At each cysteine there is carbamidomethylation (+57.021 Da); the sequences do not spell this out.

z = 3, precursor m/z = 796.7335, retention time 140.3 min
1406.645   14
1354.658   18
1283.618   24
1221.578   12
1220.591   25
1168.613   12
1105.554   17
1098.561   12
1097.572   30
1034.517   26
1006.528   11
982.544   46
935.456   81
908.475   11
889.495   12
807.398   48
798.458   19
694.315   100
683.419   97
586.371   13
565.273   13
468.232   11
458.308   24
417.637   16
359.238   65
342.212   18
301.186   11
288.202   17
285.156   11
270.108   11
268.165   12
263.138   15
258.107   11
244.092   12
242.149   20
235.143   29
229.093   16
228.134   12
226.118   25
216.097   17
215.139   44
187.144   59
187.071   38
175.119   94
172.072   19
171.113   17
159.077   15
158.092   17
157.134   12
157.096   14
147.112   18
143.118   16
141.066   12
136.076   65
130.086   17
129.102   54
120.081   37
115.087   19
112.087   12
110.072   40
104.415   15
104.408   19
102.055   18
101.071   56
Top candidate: RGSTYELQVADADGQNPQVALR [0.99]
PTMs: none
Calculated mass: 2387.1829 Da
Error: -1.8 ppm
Bonds covered: 15 of 21
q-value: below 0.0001
Protein match: Tol-Pal system protein TolB (tolB, Q7WFN4)
Residues: 185-206
Protein's organism: Bordetella bronchiseptica
Neutral mass: 2387.179 Da
Stretches of unproven order: R1-Y5, G14-N16
Fragment ions:
101.071  imm(Q)
102.055  imm(E)
112.087  imm(R-NH3)
136.076  imm(Y)
143.118  int. VA-CO
158.092  y1-NH3
159.077  int. AD-CO
171.113  int. VA
175.119  y1
187.071  int. AD
226.118  int. PQ
228.134  int. QV
242.149  int. LQ
244.092  int. ADG
258.107  int. ADA
288.202  y2
342.212  y6 2+
359.238  y3
458.308  y4
468.232  b8 2+
565.273  b5
586.371  y5
683.419  y6
694.315  b6
807.398  b7
935.456  b8
982.544  y9
1006.528  a9
1034.517  b9
1097.572  y10
1105.554  b10
1168.613  y11
1220.591  b11
1283.618  y12
1354.658  y13
1406.645  b13

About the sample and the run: The sample comes from Bordetella bronchiseptica. Experimental condition: material: cells; medium: Stainer-Scholte medium. Enzymatic digestion was performed using trypsin. Instrument for these spectra: Q Exactive.